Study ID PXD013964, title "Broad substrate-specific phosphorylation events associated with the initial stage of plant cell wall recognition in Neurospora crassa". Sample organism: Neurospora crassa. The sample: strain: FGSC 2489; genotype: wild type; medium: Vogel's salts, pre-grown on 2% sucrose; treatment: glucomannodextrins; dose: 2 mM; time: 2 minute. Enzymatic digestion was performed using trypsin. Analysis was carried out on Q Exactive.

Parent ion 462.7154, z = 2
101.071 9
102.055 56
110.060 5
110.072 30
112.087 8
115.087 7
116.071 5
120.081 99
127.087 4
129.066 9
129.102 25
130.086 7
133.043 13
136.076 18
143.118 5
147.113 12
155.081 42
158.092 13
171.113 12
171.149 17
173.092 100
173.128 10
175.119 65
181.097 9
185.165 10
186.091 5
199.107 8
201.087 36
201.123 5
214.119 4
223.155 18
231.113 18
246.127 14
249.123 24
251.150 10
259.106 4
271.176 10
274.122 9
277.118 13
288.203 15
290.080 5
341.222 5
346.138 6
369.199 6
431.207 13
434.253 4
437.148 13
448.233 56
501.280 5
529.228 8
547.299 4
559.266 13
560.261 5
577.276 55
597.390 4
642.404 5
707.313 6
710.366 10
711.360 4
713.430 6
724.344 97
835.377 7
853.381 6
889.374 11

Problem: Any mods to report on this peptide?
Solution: Yes. What should be reported: carbamidomethylation on C5.

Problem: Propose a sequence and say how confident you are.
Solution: AEFEC(+57.02)LR, near certain, 99%

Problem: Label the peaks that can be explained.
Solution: 175.12 is y1 | 288.20 is y2 | 448.23 is y3 | 577.28 is y4 | 724.34 is y5 | 853.38 is y6 | 201.09 is b2 | 158.09 is y1-NH3 | 271.18 is y2-NH3 | 431.21 is y3-NH3 | 559.27 is y4-H2O | 707.31 is y5-NH3 | 835.38 is y6-H2O | 173.09 is a2 | 246.13 is int. C(+57.02)L-CO | 249.12 is int. EF-CO | 259.11 is int. EF-H2O | 274.12 is int. C(+57.02)L | 277.12 is int. EF | 290.08 is int. EC(+57.02) | 437.15 is int. FEC(+57.02) | 102.06 is Imm-E | 112.09 is Imm-R-NH3 | 120.08 is Imm-F | 133.04 is Imm-C(cam)

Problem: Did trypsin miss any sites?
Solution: No, none.

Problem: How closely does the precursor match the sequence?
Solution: The calculated m/z equals 462.7158; accordingly, the error equals -0.9 ppm.

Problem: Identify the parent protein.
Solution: Acetyl-CoA hydrolase (acu-8, P15937), residues 488 to 494.

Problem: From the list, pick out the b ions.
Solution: b2.